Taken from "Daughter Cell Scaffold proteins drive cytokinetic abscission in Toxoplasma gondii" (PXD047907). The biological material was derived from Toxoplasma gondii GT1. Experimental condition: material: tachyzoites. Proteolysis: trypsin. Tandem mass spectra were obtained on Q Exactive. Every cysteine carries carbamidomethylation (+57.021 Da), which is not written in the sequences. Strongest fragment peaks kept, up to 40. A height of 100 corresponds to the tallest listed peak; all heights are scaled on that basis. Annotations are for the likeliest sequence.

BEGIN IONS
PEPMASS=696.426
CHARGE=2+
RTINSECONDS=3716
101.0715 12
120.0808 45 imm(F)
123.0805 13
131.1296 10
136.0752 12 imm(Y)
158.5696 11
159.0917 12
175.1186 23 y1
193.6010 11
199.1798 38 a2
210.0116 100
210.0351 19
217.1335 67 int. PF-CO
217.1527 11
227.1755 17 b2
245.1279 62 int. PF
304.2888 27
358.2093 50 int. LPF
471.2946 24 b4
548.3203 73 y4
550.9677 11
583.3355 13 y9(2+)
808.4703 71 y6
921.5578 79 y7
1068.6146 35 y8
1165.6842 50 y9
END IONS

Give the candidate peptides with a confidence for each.
LLPFLLFPLYR
ID confidence: very high

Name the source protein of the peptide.
TTI1 C-terminal TPR domain-containing protein (TGGT1_233245, S7V307), residues 1754 to 1764.

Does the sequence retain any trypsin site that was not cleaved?
No.

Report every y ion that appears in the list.
y1, y4, y6, y7, y8 and y9.